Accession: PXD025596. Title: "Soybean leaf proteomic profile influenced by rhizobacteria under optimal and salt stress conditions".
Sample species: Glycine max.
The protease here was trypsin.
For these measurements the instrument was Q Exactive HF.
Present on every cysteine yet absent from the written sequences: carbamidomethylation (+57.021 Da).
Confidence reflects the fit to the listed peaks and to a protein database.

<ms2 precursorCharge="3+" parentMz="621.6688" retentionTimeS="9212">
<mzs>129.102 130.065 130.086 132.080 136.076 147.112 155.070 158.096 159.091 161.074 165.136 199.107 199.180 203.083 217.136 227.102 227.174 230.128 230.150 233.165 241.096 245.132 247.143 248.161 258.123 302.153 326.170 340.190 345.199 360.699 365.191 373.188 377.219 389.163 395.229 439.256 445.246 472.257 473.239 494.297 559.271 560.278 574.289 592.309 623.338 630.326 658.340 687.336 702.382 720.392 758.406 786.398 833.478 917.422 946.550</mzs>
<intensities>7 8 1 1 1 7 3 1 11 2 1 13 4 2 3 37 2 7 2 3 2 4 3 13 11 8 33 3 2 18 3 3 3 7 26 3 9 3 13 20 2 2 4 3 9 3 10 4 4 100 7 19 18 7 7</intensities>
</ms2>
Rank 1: WAMLGVAGMLLPEVFTK (prob. 0.99)
Mass error: +0.6 ppm
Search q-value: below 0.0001
Neutral mass: 1861.985 Da
Matched peaks: 720.392 -> y6, 227.102 -> int(PE), 326.170 -> int(PEV), 395.229 -> y3, 494.297 -> y4, 786.398 -> b8, 360.699 -> y6++, 833.478 -> y7, 473.239 -> int(PEVF), 248.161 -> y2, 199.107 -> int(PE-CO), 258.123 -> b2, 159.091 -> immonium W, 658.340 -> b6, 623.338 -> y5, 302.153 -> int(MLG), 147.112 -> y1, 389.163 -> b3, 946.550 -> y8, 129.102 -> y1-H2O, 230.128 -> a2, 758.406 -> a8, 245.132 -> int(ML), 574.289 -> int(PEVFT), 199.180 -> int(LL-CO), 702.382 -> y6-H2O, 217.136 -> int(ML-CO), 377.219 -> y3-H2O, 439.256 -> int(LPEV), 373.188 -> int(AMLG), 247.143 -> int(VF), 559.271 -> b5, 227.174 -> int(LL), 230.150 -> y2-H2O, 203.083 -> int(AM), 130.086 -> y1-NH3